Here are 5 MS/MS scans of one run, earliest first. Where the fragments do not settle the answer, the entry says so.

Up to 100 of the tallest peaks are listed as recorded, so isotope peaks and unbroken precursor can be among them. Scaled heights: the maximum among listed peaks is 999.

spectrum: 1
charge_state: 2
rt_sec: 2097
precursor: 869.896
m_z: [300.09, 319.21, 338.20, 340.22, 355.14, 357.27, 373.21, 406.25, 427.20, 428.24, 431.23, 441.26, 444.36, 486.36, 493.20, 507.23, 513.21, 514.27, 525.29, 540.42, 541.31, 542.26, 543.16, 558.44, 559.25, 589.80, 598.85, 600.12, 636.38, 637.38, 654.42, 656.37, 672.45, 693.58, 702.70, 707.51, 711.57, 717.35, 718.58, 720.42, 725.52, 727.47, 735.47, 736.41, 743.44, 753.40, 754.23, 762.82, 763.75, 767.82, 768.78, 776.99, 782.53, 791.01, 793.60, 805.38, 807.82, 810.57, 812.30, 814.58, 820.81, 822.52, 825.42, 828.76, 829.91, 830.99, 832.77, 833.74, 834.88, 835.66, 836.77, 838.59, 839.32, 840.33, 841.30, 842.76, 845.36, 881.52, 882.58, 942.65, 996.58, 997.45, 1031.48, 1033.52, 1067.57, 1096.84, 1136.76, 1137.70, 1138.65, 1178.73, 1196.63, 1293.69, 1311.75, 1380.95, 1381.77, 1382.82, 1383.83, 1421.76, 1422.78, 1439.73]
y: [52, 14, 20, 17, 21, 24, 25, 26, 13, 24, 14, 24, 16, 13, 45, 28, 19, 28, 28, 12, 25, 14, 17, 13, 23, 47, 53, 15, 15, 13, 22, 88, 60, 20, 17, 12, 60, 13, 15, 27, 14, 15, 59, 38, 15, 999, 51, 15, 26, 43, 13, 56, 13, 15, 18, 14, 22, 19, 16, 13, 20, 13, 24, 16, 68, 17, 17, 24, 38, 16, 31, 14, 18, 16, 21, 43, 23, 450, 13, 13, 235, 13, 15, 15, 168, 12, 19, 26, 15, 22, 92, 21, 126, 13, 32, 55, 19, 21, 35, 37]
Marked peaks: [(406.25, "y(4)"), (493.20, "y(5) +S"), (656.37, "y(6) +Y"), (753.40, "y(7) +P"), (881.52, "y(8) +K"), (441.26, "y(8) 2+"), (996.58, "y(9) +D"), (1067.57, "y(10) +A"), (1196.63, "y(11) +E"), (598.85, "y(11) 2+"), (1311.75, "y(12) +D"), (1439.73, "y(13) +Q"), (720.42, "y(13) 2+"), (776.99, "y(14) 2+ +L"), (300.09, "b(3) +(+27.99)-SAL"), (428.24, "b(4) +Q"), (672.45, "b(6) +DE"), (735.47, "y(7)-H2O"), (1293.69, "y(12)-H2O"), (1421.76, "y(13)-H2O"), (525.29, "b(5)-H2O"), (654.42, "b(6)-H2O"), (841.30, "b(8)-NH3"), (754.23, "y(7) M+1"), (882.58, "y(8) M+1"), (997.45, "y(9) M+1")]
Putative IDs:
1) (+27.99)-SALQDEADKPYSSGSR - 85%
2) S(+27.99)ALQDEADKPYSSGSR - 5%
The site of the modification is ambiguous.
Cleavages seen: 11 of 15
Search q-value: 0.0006

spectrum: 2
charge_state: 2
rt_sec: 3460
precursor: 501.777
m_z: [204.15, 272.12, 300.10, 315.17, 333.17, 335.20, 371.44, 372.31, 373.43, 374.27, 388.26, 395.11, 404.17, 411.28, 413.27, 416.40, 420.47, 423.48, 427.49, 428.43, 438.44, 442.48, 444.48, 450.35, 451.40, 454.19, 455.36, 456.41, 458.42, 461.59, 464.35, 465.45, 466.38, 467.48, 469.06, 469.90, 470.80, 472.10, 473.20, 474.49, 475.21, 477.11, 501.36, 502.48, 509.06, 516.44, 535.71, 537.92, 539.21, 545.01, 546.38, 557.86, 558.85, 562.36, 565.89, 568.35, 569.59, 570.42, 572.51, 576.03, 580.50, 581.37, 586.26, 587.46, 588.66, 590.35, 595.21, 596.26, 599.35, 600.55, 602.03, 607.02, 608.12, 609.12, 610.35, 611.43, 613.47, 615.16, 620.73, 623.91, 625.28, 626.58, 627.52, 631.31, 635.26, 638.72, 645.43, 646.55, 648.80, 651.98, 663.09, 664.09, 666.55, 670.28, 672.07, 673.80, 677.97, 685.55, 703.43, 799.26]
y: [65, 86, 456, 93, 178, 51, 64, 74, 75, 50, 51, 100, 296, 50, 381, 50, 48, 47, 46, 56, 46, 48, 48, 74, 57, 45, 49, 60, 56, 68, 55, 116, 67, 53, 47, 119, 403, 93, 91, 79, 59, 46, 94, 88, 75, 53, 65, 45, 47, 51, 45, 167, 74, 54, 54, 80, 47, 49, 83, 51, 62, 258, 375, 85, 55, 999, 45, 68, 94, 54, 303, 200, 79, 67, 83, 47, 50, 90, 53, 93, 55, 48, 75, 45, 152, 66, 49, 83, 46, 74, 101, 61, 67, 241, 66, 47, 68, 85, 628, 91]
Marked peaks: [(204.15, "y(2) +GK"), (333.17, "y(3) +E"), (404.17, "y(4) +A"), (590.35, "y(6) +SV"), (703.43, "y(7) +L"), (300.10, "b(3) +(+27.99)-TGL"), (413.27, "b(4) +L"), (599.35, "b(6) +SV"), (670.28, "b(7) +A"), (315.17, "y(3)-H2O"), (581.37, "b(6)-H2O"), (272.12, "a(3)")]
Putative IDs:
1) (+27.99)-TGLLSVAEGK - 85%
Cleavages seen: 5 of 9
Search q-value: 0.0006

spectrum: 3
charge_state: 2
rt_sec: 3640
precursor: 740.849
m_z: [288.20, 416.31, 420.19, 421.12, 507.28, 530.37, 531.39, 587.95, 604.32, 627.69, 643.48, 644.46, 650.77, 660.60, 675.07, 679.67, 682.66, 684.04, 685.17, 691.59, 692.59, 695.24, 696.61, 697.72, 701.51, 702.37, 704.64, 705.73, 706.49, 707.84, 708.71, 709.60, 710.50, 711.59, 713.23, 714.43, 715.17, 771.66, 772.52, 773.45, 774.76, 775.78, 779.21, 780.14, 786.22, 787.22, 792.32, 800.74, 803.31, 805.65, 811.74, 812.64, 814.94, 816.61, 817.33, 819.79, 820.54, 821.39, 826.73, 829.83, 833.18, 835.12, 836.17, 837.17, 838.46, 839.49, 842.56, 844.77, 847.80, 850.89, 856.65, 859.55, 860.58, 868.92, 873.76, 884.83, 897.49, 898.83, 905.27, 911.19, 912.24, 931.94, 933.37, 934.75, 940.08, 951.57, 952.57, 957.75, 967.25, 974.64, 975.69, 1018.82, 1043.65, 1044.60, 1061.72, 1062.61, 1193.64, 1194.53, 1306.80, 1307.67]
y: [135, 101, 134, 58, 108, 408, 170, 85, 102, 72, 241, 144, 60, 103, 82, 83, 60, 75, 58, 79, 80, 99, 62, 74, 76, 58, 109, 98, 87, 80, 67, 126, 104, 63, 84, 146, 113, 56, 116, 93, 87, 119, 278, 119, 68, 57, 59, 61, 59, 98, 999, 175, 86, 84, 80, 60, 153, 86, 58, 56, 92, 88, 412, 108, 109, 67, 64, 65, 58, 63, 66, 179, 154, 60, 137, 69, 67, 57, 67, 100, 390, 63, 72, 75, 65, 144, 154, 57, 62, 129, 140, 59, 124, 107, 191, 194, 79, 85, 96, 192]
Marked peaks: [(288.20, "y(2) +LR"), (416.31, "y(3) +Q"), (530.37, "y(4) +N"), (643.48, "y(5) +L"), (772.52, "y(6) +E"), (859.55, "y(7) +S"), (974.64, "y(8) +D"), (1061.72, "y(9) +S"), (587.95, "y(10) 2+ +L"), (420.19, "b(3) +(+27.99)-DYL"), (507.28, "b(4) +S"), (838.46, "b(7) +DSE"), (951.57, "b(8) +L"), (1193.64, "b(10) +NQ"), (1306.80, "b(11) +L"), (842.56, "y(7)-NH3"), (604.32, "b(5)-H2O"), (933.37, "b(8)-H2O"), (531.39, "y(4) M+1"), (839.49, "b(7) M+1")]
Putative IDs:
1) (+27.99)-DYLSDSELNQLR - 85%
Cleavages seen: 10 of 11
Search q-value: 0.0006

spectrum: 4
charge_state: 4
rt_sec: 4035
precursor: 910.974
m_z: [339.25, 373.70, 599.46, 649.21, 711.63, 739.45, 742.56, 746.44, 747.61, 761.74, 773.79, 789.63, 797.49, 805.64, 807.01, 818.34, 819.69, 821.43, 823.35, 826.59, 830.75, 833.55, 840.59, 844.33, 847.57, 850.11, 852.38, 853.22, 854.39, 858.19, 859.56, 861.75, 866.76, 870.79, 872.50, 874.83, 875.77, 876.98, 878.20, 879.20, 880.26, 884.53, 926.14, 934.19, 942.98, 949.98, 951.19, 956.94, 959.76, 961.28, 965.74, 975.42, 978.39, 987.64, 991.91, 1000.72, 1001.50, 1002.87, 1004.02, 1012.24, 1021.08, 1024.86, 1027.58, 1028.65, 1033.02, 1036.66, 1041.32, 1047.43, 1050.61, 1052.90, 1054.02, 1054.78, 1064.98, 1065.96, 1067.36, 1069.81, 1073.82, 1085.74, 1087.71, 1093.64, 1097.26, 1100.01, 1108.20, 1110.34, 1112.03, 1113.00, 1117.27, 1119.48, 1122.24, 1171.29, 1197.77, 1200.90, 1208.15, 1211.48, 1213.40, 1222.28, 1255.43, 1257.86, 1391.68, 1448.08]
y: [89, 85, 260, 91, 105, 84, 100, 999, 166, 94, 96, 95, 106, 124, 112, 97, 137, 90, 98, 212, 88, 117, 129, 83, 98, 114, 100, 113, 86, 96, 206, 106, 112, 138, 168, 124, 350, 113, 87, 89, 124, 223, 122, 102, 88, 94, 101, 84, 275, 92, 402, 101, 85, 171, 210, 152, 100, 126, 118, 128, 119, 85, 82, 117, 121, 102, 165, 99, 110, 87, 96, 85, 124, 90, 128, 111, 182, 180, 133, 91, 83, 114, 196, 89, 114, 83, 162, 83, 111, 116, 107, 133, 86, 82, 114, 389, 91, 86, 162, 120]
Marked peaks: [(649.21, "y(6)"), (746.44, "y(7) +P"), (859.56, "y(8) +I"), (987.64, "y(9) +Q"), (1197.77, "y(11) +PI"), (1073.82, "b(18) 2+"), (1117.27, "b(19) 2+ +S"), (1222.28, "b(21) 2+ +PL"), (1448.08, "b(25) 2+"), (747.61, "y(7) M+1")]
Putative IDs:
1) EQQPYEGNINKVTIQQFQSPLPIQIPSSQATR isolated at M+1 - 35%
2) EQQPYEGNIN(+0.98)KVTIQQFQSPLPIQIPSSQATR - 25%
3) EQQPYEGN(+0.98)INKVTIQQFQSPLPIQIPSSQATR - 10%
4) EQQPYEGNINKVTIQ(+0.98)QFQSPLPIQIPSSQATR - 5%
A deamidated peptide is hard to tell from a heavier isotope of the unmodified one.

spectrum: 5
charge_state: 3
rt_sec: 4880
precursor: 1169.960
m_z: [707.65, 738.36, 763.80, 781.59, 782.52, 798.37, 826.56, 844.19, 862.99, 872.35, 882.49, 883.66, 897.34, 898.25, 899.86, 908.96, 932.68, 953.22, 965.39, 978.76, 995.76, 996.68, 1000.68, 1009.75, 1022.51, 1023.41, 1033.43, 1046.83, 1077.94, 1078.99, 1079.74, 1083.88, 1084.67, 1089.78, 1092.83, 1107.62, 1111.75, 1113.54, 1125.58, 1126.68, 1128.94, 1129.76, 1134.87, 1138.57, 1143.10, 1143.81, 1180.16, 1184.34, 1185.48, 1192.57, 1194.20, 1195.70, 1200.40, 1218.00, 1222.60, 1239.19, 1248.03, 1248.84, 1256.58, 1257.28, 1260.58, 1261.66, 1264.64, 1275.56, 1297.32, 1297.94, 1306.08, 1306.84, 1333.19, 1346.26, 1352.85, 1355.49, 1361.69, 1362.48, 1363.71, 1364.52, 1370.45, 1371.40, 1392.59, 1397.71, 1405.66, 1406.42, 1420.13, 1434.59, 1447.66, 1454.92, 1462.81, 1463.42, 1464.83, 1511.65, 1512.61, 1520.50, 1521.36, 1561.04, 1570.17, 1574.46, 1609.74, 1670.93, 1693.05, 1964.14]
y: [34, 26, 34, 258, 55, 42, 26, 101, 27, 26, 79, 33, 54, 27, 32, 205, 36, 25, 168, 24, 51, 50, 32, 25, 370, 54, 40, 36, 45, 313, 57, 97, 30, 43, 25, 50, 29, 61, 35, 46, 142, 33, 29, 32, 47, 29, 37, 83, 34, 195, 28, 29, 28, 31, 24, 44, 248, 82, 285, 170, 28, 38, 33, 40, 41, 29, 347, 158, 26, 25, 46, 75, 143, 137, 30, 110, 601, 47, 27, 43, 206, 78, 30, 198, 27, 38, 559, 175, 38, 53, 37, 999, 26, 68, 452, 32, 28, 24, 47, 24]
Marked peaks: [(882.49, "y(8)"), (995.76, "y(9) +L"), (844.19, "y(14) 2+"), (908.96, "y(15) 2+ +E"), (965.39, "y(16) 2+ +I"), (1022.51, "y(17) 2+ +N(+0.98)"), (1078.99, "y(18) 2+ +L"), (1128.94, "y(19) 2+ +V"), (1192.57, "y(20) 2+ +Q"), (1256.58, "y(21) 2+ +Q"), (1306.08, "y(22) 2+ +V"), (1370.45, "y(23) 2+ +Q"), (1405.66, "y(24) 2+ +A"), (1434.59, "y(25) 2+ +G"), (1462.81, "y(26) 2+ +G"), (1520.50, "y(27) 2+ +D"), (1570.17, "y(28) 2+ +V"), (897.34, "b(10)"), (1464.83, "b(15)"), (1364.52, "b(25) 2+"), (1574.46, "b(29) 2+"), (781.59, "y(7) or b(16)-H2O 2+"), (1361.69, "y(23)-NH3 2+ or y(23)-H2O 2+"), (883.66, "y(8) M+1"), (898.25, "b(10) M+1")]
Putative IDs:
1) VAAQVDGGAQVQQVLN(+0.98)IEC(+57.02)LRDFLTPPLLSVR - 35%

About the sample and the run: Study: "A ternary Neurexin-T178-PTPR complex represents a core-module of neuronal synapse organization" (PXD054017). The study covers Mus musculus and Rattus norvegicus. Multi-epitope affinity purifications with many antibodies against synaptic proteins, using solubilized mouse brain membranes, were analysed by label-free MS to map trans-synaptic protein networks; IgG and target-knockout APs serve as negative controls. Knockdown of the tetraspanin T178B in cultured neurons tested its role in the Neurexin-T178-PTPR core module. Experimental condition: material: brain membrane fraction; treatment: affinity purification with anti-RTN4R; method: Orbitrap Elite, CID top10. The protease here was trypsin. Fragment m/z values are accurate only to about 0.5.